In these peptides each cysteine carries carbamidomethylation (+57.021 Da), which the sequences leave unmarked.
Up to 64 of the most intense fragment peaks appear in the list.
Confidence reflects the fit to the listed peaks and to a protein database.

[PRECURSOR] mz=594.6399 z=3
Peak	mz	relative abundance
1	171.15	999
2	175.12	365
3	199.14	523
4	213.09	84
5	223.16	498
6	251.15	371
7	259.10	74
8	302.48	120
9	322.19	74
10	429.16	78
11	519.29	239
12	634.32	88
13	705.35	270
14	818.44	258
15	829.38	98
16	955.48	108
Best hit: VVISPDTDHLADSVASR (confidence 0.90)
Mods: none
Bond coverage: 6 of 16
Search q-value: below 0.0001
Order not fixed by the main ion series: I3-H9, S13-S16
Annotated peaks: a2 at 171.15; b2 at 199.14; internal HL-CO at 223.16; internal HL at 251.15; y1 at 175.12; y7 at 705.35; y8 at 818.44; y5 at 519.29; y6 at 634.32; internal PD at 213.09; internal PDTD at 429.16; internal HLA at 322.19

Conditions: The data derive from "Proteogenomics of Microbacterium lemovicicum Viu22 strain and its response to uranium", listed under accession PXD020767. Source species: Microbacterium sp. LEw-1055. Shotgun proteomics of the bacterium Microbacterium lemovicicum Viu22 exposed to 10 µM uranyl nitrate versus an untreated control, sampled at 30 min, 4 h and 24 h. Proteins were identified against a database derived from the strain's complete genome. Sample details: strain: Viu22. The digesting enzyme was trypsin. Analysis was carried out on Q Exactive HF.